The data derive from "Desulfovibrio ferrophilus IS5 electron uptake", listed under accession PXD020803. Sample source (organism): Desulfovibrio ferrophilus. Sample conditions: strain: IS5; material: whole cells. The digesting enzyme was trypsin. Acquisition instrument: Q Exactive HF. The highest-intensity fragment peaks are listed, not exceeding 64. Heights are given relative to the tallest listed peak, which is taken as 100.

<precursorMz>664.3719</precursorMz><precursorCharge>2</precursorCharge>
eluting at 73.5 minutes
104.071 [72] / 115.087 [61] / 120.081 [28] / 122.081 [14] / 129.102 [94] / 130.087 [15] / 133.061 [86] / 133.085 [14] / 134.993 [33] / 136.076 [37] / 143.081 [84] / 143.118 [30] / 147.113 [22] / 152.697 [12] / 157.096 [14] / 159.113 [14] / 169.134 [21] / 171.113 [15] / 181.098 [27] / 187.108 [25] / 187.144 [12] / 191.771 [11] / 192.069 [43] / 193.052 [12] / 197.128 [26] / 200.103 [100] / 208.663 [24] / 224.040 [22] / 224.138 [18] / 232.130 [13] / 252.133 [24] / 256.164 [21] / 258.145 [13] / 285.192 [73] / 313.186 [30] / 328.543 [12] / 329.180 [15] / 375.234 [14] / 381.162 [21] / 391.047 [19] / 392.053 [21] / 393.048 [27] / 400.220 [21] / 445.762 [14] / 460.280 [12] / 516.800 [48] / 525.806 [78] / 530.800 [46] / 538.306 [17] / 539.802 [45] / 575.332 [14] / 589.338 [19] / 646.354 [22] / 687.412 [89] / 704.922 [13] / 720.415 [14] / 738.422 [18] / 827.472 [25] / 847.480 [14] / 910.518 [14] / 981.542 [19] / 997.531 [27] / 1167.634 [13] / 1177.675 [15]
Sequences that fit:
* AAGLSLRTGATPVN | confident
Mods: none | Elemental formula: C56H98N18O19 | Precursor mass error: +2.8 ppm | Intensity explained: 36% | Bonds covered: 8 of 13 | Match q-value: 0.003 | Stretches of unproven order: L6-G9, A10-T11
Ion assignments:
115.087 a2
133.061 y1
143.081 b2
200.103 b3
232.130 y2
258.145 int(GLS)
285.192 a4
313.186 b4
329.180 y3
400.220 b5
539.802 b12-H2O++
589.338 b13-H2O++
827.472 b9
910.518 y9-H2O
981.542 b11-H2O
997.531 y10-H2O
1167.634 y12-H2O
1177.675 b13-H2O